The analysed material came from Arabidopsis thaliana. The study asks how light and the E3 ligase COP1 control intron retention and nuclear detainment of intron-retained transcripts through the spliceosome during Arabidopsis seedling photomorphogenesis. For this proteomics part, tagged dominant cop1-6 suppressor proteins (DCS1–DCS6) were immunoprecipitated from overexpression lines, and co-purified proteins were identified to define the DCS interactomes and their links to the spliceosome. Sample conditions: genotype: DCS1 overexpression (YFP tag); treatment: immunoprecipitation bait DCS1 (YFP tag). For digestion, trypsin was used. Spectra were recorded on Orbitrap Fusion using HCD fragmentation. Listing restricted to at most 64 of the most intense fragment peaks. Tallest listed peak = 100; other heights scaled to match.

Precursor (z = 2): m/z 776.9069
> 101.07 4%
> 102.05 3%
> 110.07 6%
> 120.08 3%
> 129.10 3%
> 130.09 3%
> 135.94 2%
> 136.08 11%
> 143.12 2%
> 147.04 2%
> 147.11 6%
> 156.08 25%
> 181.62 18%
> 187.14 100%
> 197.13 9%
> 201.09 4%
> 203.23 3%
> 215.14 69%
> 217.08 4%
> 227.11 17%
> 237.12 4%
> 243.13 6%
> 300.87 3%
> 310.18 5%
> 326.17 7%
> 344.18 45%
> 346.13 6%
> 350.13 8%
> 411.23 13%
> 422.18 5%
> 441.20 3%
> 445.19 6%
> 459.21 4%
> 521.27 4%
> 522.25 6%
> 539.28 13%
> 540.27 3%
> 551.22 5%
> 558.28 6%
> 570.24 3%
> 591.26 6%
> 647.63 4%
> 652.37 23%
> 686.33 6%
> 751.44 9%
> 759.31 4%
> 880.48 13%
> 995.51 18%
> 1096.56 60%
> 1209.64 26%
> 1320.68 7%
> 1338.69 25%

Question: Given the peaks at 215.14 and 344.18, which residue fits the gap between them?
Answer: The gap amounts to 129.04; the matching residue is glutamate (E) at residue mass 129.04.

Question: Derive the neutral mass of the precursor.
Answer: It is 1551.799 Da, since (m/z − 1.00728) × 2 gives that value.

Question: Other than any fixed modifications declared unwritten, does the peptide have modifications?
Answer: No.

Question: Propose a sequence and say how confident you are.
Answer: TLEITDEVLQTYK, fairly high, 95%

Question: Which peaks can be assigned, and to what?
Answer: {"Imm-Q": 101.07, "Imm-E": 102.05, "y1-H2O": 129.10, "y1-NH3": 130.09, "Imm-Y": 136.08, "y1": 147.11, "a2": 187.14, "b2-H2O": 197.13, "b2": 215.14, "internal TD": 217.08, "internal LE": 243.13, "y2": 310.18, "b3-H2O": 326.17, "b3": 344.18, "internal TDE": 346.13, "y3": 411.23, "internal EITD": 459.21, "y4-H2O": 521.27, "y4-NH3": 522.25, "y4": 539.28, "y9-NH3²⁺": 540.27, "y5": 652.37, "y6": 751.44, "y7": 880.48, "y8": 995.51, "y9": 1096.56, "y10": 1209.64, "y11-H2O": 1320.68, "y11": 1338.69}

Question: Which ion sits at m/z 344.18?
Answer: That peak, m/z 344.18, is b3: the first 3 residues (TLE), charge 1+.

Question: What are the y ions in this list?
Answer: y1, y2, y3, y4, y5, y6, y7, y8, y9, y10 and y11.

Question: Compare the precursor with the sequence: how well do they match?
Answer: The m/z should be 776.9089 in theory, so the error is -2.5 ppm.

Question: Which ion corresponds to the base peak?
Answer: Peak at m/z 187.14, assigned a2: the first 2 residues (TL), charge 1+, minus CO.